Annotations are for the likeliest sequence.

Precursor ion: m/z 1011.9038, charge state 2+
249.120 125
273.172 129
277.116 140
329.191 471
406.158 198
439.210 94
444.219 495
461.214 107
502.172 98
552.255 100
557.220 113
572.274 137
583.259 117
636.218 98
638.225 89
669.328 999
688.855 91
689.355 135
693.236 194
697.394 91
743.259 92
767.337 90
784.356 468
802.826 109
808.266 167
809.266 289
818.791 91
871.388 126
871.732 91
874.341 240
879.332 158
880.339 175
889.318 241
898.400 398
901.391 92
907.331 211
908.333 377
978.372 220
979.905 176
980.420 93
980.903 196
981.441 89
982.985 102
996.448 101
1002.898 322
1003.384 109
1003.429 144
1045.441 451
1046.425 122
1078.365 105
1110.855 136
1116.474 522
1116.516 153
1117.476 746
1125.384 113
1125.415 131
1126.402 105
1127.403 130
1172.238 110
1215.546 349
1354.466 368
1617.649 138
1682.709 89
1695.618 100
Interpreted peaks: 329.191 -> y_3; 444.219 -> y_4; 572.274 -> y_5; 669.328 -> y_6; 784.356 -> y_7; 898.400 -> y_8; 1045.441 -> y_9; 1116.474 -> y_10; 1215.546 -> y_11; 1617.649 -> y_15; 277.116 -> b_2; 406.158 -> b_3; 636.218 -> b_5; 693.236 -> b_6; 808.266 -> b_7; 907.331 -> b_8; 978.372 -> b_9; 1125.415 -> b_10; 1354.466 -> b_12; 767.337 -> y_7-NH3; 981.441 -> y_9-CH4SO; 889.318 -> b_8-H2O; 249.120 -> a_2; 879.332 -> a_8; 979.905 -> p-CH4SO^2+; 1002.898 -> p-H2O^2+; 1003.384 -> p-NH3^2+; 880.339 -> a_8 iso1
Putative peptide: FEEDDGDVAM[Oxidation]NDPQDGPR
Certainty: 0.99
Close rivals: nothing close
Modified residues: oxidation on M10; Chemical formula: C81H119N23O36S; Calculated monoisotopic mass: 2021.7909 Da; Precursor mass error: +1.1 ppm; Bond coverage: 13 of 17; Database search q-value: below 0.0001; Organism: Mus musculus; Precursor neutral mass: 2021.793 Da

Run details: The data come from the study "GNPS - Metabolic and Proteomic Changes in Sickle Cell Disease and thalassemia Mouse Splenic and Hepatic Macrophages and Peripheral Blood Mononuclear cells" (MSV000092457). Source species: Mus musculus. Conditions of this sample: material: spleen macrophages; health: beta-thalassemia; genotype: Hbbth3/+ (heterozygous beta1/beta2 globin deletion). Cleavage enzyme: trypsin. Note that the instrument was timsTOF Pro 2.